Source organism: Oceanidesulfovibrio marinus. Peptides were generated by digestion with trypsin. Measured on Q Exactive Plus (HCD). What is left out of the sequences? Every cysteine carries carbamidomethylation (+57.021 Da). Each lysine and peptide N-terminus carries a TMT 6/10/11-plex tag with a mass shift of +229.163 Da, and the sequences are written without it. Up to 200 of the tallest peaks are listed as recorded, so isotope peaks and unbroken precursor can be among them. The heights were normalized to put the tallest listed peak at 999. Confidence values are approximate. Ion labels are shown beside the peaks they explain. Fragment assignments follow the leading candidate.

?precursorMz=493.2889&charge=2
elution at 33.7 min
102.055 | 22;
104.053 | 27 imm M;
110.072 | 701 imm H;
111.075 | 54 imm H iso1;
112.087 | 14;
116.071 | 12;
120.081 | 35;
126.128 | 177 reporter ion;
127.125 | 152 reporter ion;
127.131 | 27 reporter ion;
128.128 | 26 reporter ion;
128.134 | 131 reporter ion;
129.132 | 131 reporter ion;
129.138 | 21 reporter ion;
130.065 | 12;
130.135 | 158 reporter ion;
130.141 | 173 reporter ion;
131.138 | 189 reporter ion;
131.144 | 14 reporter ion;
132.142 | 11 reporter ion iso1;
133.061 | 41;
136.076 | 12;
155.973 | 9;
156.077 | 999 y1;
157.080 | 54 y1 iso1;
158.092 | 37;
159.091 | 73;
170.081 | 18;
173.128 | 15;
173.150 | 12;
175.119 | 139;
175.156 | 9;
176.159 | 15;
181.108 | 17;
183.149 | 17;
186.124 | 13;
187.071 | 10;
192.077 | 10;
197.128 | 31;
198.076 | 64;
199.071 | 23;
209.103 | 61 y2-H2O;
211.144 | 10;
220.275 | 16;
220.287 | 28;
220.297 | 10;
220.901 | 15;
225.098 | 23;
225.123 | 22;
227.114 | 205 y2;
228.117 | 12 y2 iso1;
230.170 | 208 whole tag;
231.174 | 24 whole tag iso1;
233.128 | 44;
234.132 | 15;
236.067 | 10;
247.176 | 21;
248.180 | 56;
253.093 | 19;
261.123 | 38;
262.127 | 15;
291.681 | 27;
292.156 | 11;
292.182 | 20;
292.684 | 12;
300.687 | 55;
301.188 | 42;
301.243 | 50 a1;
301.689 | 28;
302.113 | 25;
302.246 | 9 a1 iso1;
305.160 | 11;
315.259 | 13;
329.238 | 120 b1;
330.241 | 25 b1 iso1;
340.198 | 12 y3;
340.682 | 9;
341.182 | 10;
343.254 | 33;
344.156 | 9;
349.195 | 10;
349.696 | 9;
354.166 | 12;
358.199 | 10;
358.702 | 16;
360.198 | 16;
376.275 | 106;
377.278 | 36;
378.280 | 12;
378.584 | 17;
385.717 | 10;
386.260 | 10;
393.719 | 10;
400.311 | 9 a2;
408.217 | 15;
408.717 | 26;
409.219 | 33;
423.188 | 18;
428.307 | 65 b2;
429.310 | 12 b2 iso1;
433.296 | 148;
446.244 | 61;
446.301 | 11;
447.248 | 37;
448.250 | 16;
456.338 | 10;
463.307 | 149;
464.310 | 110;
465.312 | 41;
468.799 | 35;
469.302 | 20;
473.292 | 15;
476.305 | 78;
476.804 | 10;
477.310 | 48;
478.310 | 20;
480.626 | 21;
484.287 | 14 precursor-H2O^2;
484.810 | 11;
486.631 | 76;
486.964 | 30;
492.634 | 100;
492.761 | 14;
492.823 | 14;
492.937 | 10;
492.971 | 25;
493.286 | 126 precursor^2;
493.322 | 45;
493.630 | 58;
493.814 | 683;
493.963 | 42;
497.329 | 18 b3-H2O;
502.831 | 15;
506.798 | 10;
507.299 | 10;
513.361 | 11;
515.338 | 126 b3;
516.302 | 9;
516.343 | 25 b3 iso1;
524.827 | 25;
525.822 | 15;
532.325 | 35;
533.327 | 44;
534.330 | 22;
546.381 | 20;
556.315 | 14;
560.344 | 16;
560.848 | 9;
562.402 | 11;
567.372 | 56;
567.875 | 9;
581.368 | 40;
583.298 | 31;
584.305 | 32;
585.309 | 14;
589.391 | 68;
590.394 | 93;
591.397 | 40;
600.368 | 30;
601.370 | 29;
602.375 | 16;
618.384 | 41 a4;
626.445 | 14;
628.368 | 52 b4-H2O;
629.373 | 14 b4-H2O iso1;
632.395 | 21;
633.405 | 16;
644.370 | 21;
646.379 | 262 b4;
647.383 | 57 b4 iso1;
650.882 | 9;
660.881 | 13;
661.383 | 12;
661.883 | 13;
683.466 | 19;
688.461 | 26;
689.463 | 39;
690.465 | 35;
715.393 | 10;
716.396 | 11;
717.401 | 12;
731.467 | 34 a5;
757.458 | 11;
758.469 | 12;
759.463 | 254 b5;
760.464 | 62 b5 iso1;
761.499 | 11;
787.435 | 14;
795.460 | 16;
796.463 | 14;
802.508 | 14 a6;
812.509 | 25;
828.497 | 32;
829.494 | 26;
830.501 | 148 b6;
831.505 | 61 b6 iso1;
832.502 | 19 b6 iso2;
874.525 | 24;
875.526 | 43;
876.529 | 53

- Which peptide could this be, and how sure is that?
  VVSMLAH
Confidence: very strong, 98%